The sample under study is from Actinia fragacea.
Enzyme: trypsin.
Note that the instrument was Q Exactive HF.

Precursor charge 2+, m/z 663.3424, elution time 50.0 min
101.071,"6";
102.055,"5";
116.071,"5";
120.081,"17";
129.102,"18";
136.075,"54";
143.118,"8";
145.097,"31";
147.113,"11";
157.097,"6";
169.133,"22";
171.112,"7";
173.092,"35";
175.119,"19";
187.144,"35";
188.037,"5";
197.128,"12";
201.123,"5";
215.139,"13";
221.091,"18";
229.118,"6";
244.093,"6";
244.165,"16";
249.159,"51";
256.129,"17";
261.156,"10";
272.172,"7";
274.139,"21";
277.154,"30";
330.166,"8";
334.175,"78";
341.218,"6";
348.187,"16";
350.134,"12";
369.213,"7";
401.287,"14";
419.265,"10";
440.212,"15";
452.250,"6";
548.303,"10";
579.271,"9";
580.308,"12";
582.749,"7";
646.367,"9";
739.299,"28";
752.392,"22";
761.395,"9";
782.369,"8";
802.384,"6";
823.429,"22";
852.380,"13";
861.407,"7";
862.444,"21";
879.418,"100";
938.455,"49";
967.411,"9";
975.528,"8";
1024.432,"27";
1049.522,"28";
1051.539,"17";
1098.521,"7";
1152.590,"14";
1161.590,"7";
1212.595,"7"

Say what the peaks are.
147.113,y1
452.250,y4
580.308,y5
782.369,y7
879.418,y8
440.212,y8^2
1049.522,y10
1212.595,y11
277.154,b2
334.175,b3
129.102,y1-H2O
861.407,y8-H2O
249.159,a2
101.071,imm Q
120.081,imm F
136.075,imm Y

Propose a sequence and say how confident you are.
{"IYGLPSDQGTFK": 0.98}
Probable co-eluting peptide: TATIDAGFSLSNK (2+, m/z 662.84): b2 173.092, y2 261.156, b3 274.139, y3 348.187, y5 548.303, y7 752.392, y8 823.429, y9 938.455, y10 1051.539, y11 1152.590